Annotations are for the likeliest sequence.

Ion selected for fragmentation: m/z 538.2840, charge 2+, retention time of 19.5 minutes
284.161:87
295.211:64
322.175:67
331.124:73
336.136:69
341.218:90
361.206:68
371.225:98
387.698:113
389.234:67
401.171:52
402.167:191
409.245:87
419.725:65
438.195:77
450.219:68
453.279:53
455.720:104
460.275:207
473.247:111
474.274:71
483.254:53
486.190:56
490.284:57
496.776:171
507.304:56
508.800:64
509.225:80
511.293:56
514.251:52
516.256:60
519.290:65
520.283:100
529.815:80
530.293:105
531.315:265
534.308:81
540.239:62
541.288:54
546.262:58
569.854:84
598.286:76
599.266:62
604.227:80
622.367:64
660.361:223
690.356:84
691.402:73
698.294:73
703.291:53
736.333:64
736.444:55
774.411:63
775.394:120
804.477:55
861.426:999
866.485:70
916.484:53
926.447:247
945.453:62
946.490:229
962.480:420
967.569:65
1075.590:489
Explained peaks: 389.234 y3; 460.275 y4; 531.315 y5; 660.361 y6; 774.411 y7; 387.698 y7^2+; 861.426 y8; 962.480 y9; 371.225 y3-H2O; 945.453 y9-NH3; 284.161 b3-H2O; 598.286 b6-H2O; 599.266 b6-NH3; 331.124 SNE internal
Possible identities:
- LTSNEAAELK (firm)
Mods: none
Bond coverage: 7 of 9
Taxon: Flavobacterium johnsoniae
Neutral mass: 1074.553 Da
Stretches of unproven order: E8-K10

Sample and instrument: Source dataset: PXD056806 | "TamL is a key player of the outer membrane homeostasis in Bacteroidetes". Origin (species): Flavobacterium johnsoniae. Experimental condition: medium: CYE medium. The digesting enzyme was trypsin. Measurements were performed with timsTOF Pro as the instrument.